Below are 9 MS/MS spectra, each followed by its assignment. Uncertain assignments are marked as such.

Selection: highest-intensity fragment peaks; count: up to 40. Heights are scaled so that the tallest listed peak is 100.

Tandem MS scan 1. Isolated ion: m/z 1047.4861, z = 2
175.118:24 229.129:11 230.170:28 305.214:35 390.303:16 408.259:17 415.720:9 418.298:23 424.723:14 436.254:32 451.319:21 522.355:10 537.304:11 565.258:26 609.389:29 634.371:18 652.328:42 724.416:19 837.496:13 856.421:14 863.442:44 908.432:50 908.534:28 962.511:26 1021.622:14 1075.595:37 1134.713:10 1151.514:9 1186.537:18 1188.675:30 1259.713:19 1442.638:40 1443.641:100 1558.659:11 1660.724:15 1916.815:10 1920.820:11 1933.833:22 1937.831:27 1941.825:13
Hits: {"[+304.2071]-MTN[+0.9840]GFSGADLTEIC[+45.9877]QR": "fairly confident, 90%"}
Observed mass: 2092.958 Da
Marked peaks: 175.12 y_1; 305.21 tag ion; 408.26 a_1; 436.25 b_1; 537.30 b_2; 565.26 y_4; 652.33 b_3; 856.42 b_5; 908.43 y_7; 1151.51 y_10; 1186.54 b_9; 1442.64 y_13

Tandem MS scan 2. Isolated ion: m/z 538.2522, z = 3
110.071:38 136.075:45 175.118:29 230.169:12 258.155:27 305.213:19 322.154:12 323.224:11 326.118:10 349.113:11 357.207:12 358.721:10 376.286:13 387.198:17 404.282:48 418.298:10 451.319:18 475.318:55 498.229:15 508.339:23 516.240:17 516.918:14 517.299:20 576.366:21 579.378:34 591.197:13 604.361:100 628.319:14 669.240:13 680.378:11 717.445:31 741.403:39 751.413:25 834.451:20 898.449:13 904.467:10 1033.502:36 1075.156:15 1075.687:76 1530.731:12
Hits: {"(+304.21)-VAELYEEEM(+15.99)R with an aluminium ion in place of three protons (+23.958 Da) (unlocalised)": "fairly confident, 90%"}
Observed mass: 1611.735 Da
Marked peaks: 136.08 imm. Y; 175.12 y_1; 258.16 y_2-CH4SO; 305.21 tag ion; 322.15 y_2; 376.29 a_1; 387.20 y_3-CH4SO; 404.28 b_1; 475.32 b_2; 516.24 y_4-CH4SO; 516.92 prec-CH4SO 3+; 576.37 a_3; 604.36 b_3; 669.24 y_5-CH4SO; 717.45 b_4; 1033.50 b_6

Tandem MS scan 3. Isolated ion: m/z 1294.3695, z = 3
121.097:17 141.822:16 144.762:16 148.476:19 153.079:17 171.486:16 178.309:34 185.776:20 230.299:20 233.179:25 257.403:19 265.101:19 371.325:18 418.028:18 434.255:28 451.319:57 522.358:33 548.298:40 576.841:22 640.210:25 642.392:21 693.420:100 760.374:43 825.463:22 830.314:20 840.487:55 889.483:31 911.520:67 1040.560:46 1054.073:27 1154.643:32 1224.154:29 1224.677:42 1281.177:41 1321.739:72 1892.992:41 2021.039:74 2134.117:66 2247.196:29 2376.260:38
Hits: {"(+304.21)-ENPN(+0.98)ANK(+304.21)GTLEDQIIQANPALEAFGNAK(+304.21)": "fairly confident, 95%"}
Chemical formula: C151[13C]21H277N39[15N]6O55; Monoisotopic mass: 3880.0788 Da; Observed mass: 3880.087 Da; Stretches of unproven order: P3-N4, A5-G8, T9-E11, Q16-N18, A20-L21, G25-N26
Marked peaks: 434.26 b_1; 451.32 y_1; 522.36 y_2; 548.30 b_2; 693.42 y_4; 760.37 b_4; 840.49 y_5; 889.48 b_11 2+; 911.52 y_6; 1040.56 y_7; 1224.15 y_20 2+; 1224.68 y_9; 1321.74 y_10; 1892.99 b_12; 2021.04 b_13; 2134.12 b_14; 2247.20 b_15

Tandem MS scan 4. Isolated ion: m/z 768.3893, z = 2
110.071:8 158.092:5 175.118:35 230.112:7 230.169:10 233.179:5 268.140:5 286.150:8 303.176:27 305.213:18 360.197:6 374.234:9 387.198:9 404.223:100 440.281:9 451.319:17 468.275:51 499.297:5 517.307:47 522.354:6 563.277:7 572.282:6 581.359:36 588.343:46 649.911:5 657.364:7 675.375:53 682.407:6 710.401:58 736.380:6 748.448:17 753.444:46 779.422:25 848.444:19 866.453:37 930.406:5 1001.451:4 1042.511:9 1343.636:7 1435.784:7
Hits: {"[+304.2071]-YLEC[+45.9877]SALTQR at M+2": "fairly confident, 90%"}
Observed mass: 1534.764 Da (M+2 peak)
Marked peaks: 158.09 y_1-NH3; 175.12 y_1; 230.11 int. TQ; 286.15 y_2-NH3; 303.18 y_2; 305.21 tag ion; 387.20 y_3-NH3; 404.22 y_3; 440.28 a_1; 468.28 b_1; 499.30 y_4-H2O; 517.31 y_4; 581.36 b_2; 588.34 y_5; 657.36 y_6-H2O; 675.38 y_6; 682.41 a_3; 710.40 b_3

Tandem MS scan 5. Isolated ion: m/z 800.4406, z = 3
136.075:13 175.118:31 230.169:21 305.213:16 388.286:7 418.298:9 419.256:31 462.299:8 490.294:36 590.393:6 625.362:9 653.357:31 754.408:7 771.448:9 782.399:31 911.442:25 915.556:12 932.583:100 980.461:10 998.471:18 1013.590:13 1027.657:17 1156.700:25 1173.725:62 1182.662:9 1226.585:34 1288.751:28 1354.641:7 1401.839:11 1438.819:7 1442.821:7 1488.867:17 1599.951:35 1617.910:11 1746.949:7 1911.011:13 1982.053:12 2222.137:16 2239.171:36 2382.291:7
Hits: {"(+304.21)-NAYEESLDQLE(-18.01)TLK(+304.21)R": "tentative, 60%", "(+304.21)-NAYEESLDQLET(-18.01)LK(+304.21)R": "doubtful, 25%"}
The doubt is over which residue is modified.
Observed mass: 2398.300 Da
Marked peaks, taking the likeliest candidate: 136.08 imm. Y; 175.12 y_1; 305.21 tag ion; 419.26 b_1; 462.30 a_2; 490.29 b_2; 590.39 y_2-NH3; 625.36 a_3; 653.36 b_3; 754.41 a_4; 782.40 b_4; 911.44 b_5; 915.56 y_5-NH3; 932.58 y_5; 980.46 b_6-H2O; 998.47 b_6; 1027.66 y_6-H2O; 1156.70 y_7-NH3; 1173.73 y_7; 1226.59 b_8; 1288.75 y_8; 1354.64 b_9; 1401.84 y_9; 1488.87 y_10; 1617.91 y_11; 1746.95 y_12

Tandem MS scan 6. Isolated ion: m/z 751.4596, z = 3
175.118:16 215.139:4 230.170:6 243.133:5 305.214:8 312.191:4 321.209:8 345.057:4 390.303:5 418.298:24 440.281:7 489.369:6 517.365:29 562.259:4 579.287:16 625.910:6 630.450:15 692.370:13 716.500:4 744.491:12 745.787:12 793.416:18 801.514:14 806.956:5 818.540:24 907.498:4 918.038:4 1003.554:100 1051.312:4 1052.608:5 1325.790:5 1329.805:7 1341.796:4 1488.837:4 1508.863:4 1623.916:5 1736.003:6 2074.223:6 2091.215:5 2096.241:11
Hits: {"(+304.21)-LVINGK(+304.21)P(+15.99)ITIFQER": "leaning, 65%"}
Observed mass: 2251.357 Da
Marked peaks: 175.12 y_1; 215.14 int. IT; 305.21 tag ion; 390.30 a_1; 418.30 b_1; 489.37 a_2; 517.37 b_2; 562.26 y_4-NH3; 579.29 y_4; 630.45 b_3; 692.37 y_5; 716.50 a_4; 744.49 b_4; 745.79 prec-NH3 3+; 793.42 y_6; 801.51 b_5; 918.04 y_13 2+; 1508.86 y_10; 1736.00 y_12

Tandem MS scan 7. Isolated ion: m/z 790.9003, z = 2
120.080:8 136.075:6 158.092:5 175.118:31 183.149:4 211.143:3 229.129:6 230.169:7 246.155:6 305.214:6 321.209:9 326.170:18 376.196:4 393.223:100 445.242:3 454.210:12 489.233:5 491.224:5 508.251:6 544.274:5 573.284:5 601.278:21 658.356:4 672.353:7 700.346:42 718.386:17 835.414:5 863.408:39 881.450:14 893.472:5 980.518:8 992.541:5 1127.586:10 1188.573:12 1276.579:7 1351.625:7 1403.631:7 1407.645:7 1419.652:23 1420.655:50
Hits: {"[+304.2071]-C[+45.9877]FVYPLDFAR": "fairly confident, 90%"}
Observed mass: 1579.786 Da
Marked peaks: 120.08 imm. F; 136.08 imm. Y; 158.09 y_1-NH3; 175.12 y_1; 183.15 int. PL-CO; 211.14 int. PL; 229.13 y_2-NH3; 246.16 y_2; 305.21 tag ion; 326.17 int. PLD; 376.20 y_3-NH3; 393.22 y_3; 454.21 b_1; 489.23 int. YPLD; 491.22 y_4-NH3; 508.25 y_4; 544.27 int. PLDFA; 573.28 a_2; 601.28 b_2; 672.35 a_3; 700.35 b_3; 718.39 y_6; 835.41 a_4; 863.41 b_4; 881.45 y_7; 980.52 y_8; 1127.59 y_9; 1188.57 b_7

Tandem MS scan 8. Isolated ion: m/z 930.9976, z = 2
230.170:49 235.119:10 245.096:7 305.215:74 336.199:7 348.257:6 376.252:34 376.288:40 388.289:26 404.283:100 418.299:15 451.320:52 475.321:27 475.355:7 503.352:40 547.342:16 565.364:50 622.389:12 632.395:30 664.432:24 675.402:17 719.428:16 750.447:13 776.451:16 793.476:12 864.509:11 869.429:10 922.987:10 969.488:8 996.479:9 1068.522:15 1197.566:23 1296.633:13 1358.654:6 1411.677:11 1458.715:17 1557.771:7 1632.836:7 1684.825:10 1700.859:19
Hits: {"[+304.2071]-VVESC[+45.9877]QAEVNK[+304.2071] at M+1": "fairly confident, 90%"}
Observed mass: 1859.981 Da (M+1 peak)
Marked peaks: 305.22 tag ion; 376.29 a_1; 404.28 b_1; 451.32 y_1; 475.36 a_2; 503.35 b_2; 565.36 y_2; 632.40 b_3; 664.43 y_3; 719.43 b_4; 776.45 y_4-NH3; 793.48 y_4; 864.51 y_5; 996.48 b_6

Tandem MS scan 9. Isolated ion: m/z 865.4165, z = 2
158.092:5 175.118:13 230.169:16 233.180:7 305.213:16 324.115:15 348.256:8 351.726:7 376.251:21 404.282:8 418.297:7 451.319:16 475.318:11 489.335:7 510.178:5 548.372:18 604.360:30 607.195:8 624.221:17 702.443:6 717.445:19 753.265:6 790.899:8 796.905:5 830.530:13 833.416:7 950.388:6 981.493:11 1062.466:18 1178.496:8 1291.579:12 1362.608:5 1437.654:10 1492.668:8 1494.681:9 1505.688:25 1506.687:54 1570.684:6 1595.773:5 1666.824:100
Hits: {"[+304.2071]-ALDLLM[+15.9949]ENGEC[+45.9877]R": "fairly confident, 90%"}
Observed mass: 1728.818 Da
Marked peaks: 158.09 y_1-NH3; 175.12 y_1; 305.21 tag ion; 324.12 y_2; 348.26 a_1; 376.25 b_1; 489.34 b_2; 510.18 y_4; 604.36 b_3; 607.20 y_5-NH3; 624.22 y_5; 717.45 b_4; 753.27 y_6; 830.53 b_5; 833.42 prec-CH4SO 2+; 1062.47 y_9-CH4SO

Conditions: Derived from Mus musculus. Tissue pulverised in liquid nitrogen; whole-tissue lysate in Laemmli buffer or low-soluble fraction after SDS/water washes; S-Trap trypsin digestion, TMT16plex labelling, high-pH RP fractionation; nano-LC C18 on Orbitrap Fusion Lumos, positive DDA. Cleaved with trypsin. Data were collected on Orbitrap Fusion Lumos.